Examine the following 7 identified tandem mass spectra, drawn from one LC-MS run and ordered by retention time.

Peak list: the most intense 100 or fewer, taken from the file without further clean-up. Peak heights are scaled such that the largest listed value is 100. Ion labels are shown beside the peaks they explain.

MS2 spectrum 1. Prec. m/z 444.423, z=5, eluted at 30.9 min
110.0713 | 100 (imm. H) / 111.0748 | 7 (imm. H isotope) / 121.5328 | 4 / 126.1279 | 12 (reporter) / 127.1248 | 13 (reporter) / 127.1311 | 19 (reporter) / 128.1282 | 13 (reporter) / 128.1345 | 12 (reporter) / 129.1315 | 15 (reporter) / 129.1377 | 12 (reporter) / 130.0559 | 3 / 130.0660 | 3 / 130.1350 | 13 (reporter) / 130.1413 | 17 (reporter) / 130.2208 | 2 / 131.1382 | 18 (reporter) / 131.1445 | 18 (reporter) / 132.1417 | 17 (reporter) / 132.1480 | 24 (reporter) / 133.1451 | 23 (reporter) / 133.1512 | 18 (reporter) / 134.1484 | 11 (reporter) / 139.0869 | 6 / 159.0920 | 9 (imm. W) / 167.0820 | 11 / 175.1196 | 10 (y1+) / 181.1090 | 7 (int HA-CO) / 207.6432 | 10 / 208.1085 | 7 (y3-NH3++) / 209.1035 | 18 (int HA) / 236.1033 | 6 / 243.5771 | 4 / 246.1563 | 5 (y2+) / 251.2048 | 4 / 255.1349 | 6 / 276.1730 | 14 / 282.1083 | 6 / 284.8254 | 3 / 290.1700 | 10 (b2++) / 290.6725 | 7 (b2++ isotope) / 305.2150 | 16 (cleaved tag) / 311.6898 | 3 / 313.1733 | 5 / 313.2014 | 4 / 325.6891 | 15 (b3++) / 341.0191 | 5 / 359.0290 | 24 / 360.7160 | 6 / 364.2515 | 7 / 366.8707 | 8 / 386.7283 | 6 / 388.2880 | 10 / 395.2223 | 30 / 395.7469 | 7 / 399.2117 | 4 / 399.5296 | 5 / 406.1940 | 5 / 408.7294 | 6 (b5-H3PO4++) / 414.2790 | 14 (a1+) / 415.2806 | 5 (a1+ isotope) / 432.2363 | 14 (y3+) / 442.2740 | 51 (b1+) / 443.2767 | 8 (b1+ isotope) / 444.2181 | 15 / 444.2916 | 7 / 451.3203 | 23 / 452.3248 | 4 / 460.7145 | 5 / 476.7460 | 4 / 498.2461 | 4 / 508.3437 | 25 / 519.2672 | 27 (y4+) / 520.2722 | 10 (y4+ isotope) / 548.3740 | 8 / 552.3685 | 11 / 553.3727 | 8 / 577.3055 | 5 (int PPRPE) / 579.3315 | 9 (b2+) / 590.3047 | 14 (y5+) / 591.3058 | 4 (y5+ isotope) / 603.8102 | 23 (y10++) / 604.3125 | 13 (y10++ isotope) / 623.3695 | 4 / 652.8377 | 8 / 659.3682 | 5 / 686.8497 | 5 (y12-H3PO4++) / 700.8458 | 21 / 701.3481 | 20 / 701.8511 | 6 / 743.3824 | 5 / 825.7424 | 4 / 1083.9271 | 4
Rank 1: [+304.2071]-HHAPS[+79.9663]PPRPEHASWAR with an M+1 precursor
Reliability: confident, 99%
Chemical formula: C89[13C]7H143N30[15N]2O27P | Calculated monoisotopic mass: 2216.0714 Da | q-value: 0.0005 | Organism: Homo sapiens

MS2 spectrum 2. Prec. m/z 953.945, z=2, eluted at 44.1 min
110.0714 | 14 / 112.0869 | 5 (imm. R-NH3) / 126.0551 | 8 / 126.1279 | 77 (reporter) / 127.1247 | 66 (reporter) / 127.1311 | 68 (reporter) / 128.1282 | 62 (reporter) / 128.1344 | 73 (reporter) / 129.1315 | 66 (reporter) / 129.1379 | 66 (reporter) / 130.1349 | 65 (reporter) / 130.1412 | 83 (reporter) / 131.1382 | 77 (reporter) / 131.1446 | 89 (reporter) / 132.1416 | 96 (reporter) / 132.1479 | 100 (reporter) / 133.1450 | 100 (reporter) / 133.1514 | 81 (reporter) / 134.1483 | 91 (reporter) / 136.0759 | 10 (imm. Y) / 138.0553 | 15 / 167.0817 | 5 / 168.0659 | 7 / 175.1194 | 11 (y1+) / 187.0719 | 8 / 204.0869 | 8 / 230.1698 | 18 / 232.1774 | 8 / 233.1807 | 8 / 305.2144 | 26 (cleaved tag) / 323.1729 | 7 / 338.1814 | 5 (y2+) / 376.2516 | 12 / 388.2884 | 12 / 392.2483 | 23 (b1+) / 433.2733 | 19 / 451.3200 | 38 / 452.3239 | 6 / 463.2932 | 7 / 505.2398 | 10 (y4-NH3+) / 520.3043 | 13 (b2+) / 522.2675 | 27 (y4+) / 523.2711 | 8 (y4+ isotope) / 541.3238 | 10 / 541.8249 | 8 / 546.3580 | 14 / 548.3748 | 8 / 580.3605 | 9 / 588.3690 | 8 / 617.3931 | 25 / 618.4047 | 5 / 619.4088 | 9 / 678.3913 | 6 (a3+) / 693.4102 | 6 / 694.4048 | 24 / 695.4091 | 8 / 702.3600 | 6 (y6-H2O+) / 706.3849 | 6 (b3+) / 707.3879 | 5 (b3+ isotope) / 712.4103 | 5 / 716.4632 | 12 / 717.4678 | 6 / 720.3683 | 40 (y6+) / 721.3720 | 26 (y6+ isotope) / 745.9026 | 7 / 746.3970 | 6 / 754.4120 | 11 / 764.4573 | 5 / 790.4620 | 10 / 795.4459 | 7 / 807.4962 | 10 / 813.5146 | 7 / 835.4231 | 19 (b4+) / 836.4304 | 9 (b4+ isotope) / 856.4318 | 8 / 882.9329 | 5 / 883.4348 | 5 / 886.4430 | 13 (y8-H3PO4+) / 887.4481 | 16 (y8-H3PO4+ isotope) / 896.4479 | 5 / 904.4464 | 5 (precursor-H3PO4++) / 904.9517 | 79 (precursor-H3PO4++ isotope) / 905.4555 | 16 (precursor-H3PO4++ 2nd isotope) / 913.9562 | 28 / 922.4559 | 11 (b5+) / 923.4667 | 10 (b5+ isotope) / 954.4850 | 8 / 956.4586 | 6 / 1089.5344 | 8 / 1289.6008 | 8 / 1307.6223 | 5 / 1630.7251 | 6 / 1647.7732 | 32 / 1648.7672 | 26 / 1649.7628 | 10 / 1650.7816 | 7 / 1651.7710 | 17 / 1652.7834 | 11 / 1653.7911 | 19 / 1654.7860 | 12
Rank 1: [+304.2071]-SQWESPS[+79.9663]PTPSYR with an M+1 precursor
Reliability: probable, 95%
Chemical formula: C75[13C]7H122N19[15N]2O29P | Calculated monoisotopic mass: 1904.8630 Da | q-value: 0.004 | Organism: Homo sapiens

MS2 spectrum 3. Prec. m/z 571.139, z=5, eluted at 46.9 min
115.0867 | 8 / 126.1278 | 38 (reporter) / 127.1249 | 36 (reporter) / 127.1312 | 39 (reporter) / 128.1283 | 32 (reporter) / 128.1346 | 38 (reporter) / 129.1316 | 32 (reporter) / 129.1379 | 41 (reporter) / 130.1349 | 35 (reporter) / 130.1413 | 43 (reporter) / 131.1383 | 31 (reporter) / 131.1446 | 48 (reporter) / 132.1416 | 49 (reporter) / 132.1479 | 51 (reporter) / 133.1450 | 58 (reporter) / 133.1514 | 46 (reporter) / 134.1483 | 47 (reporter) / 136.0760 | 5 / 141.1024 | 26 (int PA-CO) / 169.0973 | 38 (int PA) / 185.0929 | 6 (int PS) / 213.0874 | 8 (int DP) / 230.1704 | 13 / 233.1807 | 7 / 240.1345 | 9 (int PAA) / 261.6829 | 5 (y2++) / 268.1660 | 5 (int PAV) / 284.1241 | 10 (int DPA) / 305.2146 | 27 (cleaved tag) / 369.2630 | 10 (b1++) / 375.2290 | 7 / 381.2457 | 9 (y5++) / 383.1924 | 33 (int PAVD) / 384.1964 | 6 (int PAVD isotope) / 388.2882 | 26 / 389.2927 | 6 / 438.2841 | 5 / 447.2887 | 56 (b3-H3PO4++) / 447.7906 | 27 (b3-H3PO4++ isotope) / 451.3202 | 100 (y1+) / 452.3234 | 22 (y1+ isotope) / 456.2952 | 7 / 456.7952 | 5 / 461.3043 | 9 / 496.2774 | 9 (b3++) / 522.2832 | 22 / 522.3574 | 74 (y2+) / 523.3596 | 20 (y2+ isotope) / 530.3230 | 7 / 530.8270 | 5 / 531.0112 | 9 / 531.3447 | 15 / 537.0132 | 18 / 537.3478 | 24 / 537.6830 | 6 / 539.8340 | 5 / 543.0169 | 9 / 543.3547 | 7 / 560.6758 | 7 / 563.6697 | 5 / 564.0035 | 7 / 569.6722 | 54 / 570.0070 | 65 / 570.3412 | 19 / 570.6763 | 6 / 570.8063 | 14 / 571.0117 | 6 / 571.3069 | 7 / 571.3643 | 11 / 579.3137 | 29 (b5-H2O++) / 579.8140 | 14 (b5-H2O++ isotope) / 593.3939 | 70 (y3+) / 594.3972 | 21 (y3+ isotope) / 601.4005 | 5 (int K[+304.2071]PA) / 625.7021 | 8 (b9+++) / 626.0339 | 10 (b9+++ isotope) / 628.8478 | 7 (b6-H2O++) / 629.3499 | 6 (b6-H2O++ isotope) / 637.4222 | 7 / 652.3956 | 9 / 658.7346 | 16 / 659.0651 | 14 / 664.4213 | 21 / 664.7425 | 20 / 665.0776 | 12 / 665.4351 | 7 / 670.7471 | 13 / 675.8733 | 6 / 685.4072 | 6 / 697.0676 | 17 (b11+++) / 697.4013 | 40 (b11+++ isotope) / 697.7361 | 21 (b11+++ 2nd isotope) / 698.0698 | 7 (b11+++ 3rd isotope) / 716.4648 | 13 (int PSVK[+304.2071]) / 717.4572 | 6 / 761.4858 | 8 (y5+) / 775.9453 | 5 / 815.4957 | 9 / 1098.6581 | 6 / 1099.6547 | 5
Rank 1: [+304.2071]-K[+304.2071]SS[+79.9663]PSVK[+304.2071]PAVDPAAAK[+304.2071] with an M+2 precursor
Reliability: probable, 95%
Chemical formula: C100[13C]28H218N23[15N]8O37P | Calculated monoisotopic mass: 2848.6570 Da | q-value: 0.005 | Organism: Homo sapiens

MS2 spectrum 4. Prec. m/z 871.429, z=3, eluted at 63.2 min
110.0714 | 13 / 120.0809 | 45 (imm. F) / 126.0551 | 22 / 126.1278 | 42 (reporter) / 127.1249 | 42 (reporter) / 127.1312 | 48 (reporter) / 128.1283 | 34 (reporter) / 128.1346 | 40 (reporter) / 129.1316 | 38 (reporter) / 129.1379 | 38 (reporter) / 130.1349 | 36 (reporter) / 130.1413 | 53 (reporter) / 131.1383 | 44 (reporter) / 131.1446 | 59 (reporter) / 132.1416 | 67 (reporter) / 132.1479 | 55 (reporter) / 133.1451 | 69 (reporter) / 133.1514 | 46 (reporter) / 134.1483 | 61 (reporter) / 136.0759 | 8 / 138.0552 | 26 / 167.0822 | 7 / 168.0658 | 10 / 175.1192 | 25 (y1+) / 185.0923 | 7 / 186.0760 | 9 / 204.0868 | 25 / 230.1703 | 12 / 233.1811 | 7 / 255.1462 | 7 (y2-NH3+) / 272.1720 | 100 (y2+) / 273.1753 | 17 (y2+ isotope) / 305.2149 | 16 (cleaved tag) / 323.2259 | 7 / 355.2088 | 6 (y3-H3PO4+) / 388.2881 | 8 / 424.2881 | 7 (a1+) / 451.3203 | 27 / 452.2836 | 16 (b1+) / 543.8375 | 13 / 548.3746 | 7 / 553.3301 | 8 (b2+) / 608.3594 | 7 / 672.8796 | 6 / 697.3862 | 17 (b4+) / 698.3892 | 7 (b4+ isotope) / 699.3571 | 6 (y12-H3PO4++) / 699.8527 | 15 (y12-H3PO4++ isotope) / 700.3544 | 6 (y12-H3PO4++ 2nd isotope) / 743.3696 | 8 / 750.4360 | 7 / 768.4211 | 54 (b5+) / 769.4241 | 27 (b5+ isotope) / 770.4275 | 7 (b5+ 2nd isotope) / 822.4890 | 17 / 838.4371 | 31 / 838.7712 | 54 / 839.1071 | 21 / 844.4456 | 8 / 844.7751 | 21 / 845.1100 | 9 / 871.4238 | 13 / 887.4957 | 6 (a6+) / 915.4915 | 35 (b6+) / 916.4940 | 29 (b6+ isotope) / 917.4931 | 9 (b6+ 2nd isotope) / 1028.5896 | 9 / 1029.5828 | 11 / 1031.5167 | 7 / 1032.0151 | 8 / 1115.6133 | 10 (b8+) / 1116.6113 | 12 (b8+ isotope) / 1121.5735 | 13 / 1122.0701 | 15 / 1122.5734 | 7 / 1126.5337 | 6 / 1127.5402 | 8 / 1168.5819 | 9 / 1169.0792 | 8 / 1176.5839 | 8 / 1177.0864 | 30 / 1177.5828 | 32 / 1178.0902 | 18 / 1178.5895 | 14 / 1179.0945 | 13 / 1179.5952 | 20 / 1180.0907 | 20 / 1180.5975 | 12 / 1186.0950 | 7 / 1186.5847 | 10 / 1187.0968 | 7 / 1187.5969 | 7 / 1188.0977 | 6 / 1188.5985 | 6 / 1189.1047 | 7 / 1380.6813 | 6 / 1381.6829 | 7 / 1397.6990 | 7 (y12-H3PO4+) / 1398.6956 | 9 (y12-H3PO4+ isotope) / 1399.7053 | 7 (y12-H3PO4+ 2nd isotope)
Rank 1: [+304.2071]-FTSGAFLSPSVSVQEC[+57.0215]RT[+79.9663]PR with an M+2 precursor
Reliability: confident, 98%
Chemical formula: C104[13C]7H178N29[15N]2O37PS | Calculated monoisotopic mass: 2609.2634 Da | Organism: Homo sapiens

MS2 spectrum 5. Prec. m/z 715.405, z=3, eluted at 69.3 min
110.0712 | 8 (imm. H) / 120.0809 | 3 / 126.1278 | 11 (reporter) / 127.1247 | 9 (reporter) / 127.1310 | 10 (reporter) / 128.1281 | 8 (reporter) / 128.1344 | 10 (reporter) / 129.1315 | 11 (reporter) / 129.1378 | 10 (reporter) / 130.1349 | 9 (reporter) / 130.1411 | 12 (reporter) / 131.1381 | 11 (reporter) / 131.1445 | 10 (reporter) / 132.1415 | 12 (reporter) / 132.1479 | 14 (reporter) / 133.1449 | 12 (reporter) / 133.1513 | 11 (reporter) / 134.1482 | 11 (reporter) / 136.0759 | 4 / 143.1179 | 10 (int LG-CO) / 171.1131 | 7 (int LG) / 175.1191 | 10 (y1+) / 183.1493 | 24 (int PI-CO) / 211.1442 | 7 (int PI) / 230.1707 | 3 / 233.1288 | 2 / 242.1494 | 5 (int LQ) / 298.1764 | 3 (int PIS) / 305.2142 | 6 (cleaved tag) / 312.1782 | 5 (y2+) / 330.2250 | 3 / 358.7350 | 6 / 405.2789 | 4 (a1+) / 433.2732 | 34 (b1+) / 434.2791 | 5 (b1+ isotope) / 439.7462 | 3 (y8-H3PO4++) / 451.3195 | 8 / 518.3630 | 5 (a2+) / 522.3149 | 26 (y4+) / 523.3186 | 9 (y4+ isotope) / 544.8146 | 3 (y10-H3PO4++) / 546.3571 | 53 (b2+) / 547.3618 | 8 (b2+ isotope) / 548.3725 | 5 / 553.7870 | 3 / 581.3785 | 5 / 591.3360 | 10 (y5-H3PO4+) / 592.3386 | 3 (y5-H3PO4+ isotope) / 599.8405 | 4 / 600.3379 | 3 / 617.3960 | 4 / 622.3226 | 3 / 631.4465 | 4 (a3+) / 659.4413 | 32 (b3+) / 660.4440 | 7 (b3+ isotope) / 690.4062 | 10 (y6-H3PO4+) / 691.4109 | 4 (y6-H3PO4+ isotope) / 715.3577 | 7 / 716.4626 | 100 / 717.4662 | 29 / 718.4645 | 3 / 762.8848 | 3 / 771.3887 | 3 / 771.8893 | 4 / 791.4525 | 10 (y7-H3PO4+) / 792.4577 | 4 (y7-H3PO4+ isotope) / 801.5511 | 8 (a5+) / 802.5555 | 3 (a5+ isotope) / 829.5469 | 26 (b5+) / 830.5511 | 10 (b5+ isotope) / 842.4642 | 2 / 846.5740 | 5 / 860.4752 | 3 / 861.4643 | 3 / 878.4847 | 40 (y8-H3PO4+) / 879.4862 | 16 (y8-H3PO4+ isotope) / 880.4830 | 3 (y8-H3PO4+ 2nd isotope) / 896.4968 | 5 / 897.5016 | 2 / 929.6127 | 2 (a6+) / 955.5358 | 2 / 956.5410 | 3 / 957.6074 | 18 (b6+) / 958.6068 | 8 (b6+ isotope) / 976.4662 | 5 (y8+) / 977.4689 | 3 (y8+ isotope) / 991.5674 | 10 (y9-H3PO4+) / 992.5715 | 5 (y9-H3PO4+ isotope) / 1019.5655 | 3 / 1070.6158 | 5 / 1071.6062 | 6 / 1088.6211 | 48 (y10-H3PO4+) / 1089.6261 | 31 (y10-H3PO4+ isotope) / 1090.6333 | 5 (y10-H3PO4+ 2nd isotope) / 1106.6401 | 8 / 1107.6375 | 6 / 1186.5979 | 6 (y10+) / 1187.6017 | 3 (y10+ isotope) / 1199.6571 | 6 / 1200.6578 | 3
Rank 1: [+304.2071]-QLLGLQPISTVS[+79.9663]PLHR with an M+1 precursor
Reliability: confident, 99%
Chemical formula: C87[13C]7H161N24[15N]2O28P | Calculated monoisotopic mass: 2142.1887 Da | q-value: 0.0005 | Organism: Homo sapiens

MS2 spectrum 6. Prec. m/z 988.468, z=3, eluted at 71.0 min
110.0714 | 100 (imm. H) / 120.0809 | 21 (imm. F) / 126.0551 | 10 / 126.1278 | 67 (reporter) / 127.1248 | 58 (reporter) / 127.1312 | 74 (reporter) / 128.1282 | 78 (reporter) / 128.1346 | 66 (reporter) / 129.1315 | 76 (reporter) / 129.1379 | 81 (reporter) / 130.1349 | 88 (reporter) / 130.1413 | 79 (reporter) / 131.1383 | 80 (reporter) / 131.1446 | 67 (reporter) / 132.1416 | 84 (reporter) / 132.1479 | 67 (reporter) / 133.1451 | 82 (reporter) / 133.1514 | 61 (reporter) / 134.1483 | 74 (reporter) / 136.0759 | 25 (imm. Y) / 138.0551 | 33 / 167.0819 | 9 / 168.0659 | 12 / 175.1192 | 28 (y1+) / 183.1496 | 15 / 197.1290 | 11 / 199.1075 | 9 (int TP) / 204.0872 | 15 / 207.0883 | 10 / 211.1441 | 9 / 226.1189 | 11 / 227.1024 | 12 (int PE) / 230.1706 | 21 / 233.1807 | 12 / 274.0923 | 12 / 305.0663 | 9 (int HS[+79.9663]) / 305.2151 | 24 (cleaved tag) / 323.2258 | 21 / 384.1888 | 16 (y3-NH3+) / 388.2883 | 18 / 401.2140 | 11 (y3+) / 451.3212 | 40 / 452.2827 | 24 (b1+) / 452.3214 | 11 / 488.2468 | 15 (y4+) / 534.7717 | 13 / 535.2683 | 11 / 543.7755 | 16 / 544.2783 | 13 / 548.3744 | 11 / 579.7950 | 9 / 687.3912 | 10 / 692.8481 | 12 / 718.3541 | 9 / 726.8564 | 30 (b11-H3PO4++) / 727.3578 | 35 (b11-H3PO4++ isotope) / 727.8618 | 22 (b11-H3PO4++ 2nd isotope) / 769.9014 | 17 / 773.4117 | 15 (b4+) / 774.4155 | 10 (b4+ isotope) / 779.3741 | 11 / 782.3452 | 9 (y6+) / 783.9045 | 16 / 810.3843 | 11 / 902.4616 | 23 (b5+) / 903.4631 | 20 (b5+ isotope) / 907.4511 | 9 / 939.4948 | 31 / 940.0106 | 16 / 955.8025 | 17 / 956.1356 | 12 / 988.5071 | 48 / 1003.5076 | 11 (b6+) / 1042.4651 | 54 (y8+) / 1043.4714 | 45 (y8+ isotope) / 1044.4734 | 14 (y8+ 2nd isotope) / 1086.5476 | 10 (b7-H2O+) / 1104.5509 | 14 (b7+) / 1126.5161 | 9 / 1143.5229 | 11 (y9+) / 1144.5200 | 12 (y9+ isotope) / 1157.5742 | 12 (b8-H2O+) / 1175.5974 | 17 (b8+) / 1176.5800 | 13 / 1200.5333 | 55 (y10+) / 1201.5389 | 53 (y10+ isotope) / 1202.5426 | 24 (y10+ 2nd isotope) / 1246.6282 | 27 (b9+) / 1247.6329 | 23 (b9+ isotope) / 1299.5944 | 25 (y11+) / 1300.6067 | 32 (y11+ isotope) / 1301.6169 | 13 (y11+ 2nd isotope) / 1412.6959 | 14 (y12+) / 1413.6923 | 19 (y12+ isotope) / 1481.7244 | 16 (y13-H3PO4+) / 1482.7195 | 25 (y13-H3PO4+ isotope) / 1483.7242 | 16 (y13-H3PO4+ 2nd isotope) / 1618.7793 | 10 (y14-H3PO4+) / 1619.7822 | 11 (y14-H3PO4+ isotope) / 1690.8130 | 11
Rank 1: [+304.2071]-FFSSETTAAHS[+79.9663]LVGTPYYMSPER with an M+1 precursor
Reliability: probable, 90%
Chemical formula: C124[13C]7H194N29[15N]2O43PS | Calculated monoisotopic mass: 2961.3581 Da | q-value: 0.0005 | Organism: Homo sapiens

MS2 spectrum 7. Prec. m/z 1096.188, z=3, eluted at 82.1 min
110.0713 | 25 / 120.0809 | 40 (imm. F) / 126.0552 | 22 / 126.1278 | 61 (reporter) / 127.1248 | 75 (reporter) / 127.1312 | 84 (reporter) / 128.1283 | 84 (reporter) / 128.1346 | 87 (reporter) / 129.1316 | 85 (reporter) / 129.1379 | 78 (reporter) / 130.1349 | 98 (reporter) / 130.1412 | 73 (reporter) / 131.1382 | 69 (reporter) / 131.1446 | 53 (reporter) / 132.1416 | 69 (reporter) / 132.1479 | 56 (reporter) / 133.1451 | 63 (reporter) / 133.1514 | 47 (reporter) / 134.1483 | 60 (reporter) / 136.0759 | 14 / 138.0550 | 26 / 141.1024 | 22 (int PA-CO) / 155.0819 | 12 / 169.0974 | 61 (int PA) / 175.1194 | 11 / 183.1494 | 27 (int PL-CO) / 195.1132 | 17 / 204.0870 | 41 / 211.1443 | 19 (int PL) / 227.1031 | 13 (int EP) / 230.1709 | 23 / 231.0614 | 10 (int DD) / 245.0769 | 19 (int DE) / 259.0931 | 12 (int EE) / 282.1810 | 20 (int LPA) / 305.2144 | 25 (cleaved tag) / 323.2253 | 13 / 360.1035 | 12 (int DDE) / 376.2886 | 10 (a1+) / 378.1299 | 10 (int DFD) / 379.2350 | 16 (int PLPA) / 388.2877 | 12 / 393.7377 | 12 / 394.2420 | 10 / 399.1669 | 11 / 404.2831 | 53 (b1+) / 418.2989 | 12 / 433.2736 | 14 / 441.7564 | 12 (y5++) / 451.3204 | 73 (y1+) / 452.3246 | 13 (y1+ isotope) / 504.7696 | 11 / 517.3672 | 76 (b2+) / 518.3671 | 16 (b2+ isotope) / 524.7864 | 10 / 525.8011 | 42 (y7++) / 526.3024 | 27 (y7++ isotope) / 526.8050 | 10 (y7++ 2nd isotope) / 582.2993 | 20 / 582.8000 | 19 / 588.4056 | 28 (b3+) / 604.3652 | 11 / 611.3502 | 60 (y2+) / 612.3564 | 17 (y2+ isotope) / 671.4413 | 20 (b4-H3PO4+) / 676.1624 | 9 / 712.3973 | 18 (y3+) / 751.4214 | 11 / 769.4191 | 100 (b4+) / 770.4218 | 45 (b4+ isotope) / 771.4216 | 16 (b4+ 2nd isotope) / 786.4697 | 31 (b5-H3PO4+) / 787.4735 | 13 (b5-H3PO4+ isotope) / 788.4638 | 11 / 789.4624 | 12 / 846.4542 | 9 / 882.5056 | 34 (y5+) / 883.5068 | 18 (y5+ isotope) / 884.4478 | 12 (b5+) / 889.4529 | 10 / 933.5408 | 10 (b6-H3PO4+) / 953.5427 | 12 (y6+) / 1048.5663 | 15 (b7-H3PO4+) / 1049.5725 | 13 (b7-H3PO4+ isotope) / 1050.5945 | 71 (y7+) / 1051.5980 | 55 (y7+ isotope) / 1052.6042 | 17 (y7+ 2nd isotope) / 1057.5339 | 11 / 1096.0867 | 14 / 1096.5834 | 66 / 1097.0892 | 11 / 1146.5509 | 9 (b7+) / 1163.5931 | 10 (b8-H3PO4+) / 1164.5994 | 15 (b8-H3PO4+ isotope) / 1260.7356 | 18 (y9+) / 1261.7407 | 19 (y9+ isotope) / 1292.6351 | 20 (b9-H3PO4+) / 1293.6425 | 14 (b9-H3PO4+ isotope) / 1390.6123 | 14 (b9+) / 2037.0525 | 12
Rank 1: [+304.2071]-VLAT[+79.9663]DFDDEFDDEEPLPAIGTC[+57.0215]K[+304.2071] with an M+1 precursor
Reliability: confident, 99%
Chemical formula: C129[13C]14H220N27[15N]4O52PS | Calculated monoisotopic mass: 3284.5333 Da | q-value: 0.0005 | Organism: Homo sapiens

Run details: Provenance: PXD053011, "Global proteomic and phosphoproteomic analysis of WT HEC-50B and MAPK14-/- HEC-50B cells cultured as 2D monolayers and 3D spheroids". Sample origin: Homo sapiens. CSK lysis, reduction/alkylation, LysC/trypsin digestion, TMTpro 16plex labelling, pooling, high pH reversed-phase fractionation, Fe-NTA phosphopeptide enrichment; nanoLC on Aurora C18, 100 min gradient, Orbitrap Exploris 480 turboTMTpro, HCD. Experimental condition: strain: HEC-50B; material: cells; time: 12 days culture; extract: phosphopeptides (Fe-NTA enrichment); mixed conditions: wild type and MAPK14 knockout, 2D monolayer and 3D spheroid; fraction: 3. For digestion, trypsin was used. Peptides were fragmented with HCD and the spectra were recorded on Orbitrap Exploris 480.